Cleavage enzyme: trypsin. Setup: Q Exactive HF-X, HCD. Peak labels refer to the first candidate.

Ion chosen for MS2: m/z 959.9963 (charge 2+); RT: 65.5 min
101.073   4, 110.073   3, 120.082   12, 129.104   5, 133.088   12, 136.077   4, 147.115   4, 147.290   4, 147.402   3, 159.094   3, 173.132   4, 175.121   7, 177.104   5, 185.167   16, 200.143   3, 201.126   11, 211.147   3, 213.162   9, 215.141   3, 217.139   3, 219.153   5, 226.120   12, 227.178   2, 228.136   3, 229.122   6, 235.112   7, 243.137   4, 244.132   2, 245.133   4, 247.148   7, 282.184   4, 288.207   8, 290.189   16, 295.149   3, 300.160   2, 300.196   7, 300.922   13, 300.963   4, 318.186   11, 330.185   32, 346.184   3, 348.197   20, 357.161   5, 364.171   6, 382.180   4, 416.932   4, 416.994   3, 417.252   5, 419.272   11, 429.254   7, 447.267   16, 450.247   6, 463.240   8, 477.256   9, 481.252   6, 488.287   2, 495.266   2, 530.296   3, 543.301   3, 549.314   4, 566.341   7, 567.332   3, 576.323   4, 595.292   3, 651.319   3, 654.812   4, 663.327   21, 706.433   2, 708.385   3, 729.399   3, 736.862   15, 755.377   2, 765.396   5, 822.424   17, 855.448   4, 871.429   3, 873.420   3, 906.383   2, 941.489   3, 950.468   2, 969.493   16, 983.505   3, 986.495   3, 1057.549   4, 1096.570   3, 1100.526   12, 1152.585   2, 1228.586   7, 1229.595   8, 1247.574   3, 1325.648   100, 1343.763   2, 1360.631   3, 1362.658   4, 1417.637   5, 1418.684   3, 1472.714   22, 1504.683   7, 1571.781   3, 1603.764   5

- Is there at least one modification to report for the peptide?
  No, nothing to report.

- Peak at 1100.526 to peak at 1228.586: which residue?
  A residue mass of 128.059, that of glutamine (Q), matches the observed gap of 128.060.

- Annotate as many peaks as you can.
  imm Q (101.073), imm F (120.082), imm Y (136.077), internal SI-CO (173.132), y1 (175.121), internal IV-CO (185.167), internal SI (201.126), internal IV (213.162), internal EL-CO (215.141), internal VF-CO (219.153), internal PQ (226.120), b2 (235.112), internal EL (243.137), internal FP (245.133), internal VF (247.148), internal SIV-H2O (282.184), y2 (288.207), internal SIV (300.196), b3-H2O (330.185), b3 (348.197), internal PQM (357.161), y3 (417.252), a4 (419.272), b4-H2O (429.254), b4 (447.267), y4 (488.287), b5-H2O (576.323), y12-NH3^2+ (654.812), y12^2+ (663.327), y6 (708.385), y13^2+ (736.862), y7 (765.396), y8 (822.424), y9 (969.493), y10 (1100.526), y11 (1228.586), y11 isotope (1229.595), y12 (1325.648), y13 (1472.714), y14 (1571.781)

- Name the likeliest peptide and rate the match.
  1. FSIVFPQMFGGGYAELR [0.99]